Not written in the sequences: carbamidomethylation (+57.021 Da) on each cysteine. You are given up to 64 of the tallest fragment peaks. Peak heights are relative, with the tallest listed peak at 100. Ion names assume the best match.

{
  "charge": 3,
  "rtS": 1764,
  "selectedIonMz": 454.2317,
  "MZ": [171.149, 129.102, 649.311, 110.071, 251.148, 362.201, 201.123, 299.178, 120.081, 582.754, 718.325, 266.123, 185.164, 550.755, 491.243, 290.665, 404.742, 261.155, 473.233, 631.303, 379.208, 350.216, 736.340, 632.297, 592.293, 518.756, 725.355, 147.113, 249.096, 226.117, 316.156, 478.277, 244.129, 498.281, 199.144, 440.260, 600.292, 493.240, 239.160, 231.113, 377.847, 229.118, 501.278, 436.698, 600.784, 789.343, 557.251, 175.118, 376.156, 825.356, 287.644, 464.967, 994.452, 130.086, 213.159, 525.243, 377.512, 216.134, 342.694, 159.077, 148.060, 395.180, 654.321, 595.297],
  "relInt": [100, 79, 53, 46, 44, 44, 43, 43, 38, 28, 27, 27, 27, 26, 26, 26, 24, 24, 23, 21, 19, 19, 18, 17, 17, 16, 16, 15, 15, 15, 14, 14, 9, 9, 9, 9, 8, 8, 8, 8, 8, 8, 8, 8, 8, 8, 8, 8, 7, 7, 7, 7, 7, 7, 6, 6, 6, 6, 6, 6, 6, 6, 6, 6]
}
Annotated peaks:
y1-H2O	129.10
y6	649.31
H immonium	110.07
int(LH)	251.15
y3	362.20
F immonium	120.08
y7-H2O	718.33
int(HQ)	266.12
a2	185.16
y4	491.24
y2	261.16
y4-H2O	473.23
y11^2	631.30
int(LHQ)	379.21
b3	350.22
y7	736.34
y6-NH3	632.30
y5	592.29
y1	147.11
y6-H2O^2	316.16
b4	478.28
y2-NH3	244.13
y5-H2O^2	287.64
y9-NH3	994.45
y1-NH3	130.09
b2	213.16
int(GT)	159.08
Candidates, best first:
  VLHQFSGTETNK - 0.99
Mods: none
Formula: C59H93N17O20
Calculated monoisotopic mass: 1359.6783 Da
Share of listed intensity explained: 55%
Organism: Homo sapiens
Residues whose order the peaks leave open: none

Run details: The sample was obtained from Homo sapiens. Fragmentation method: HCD.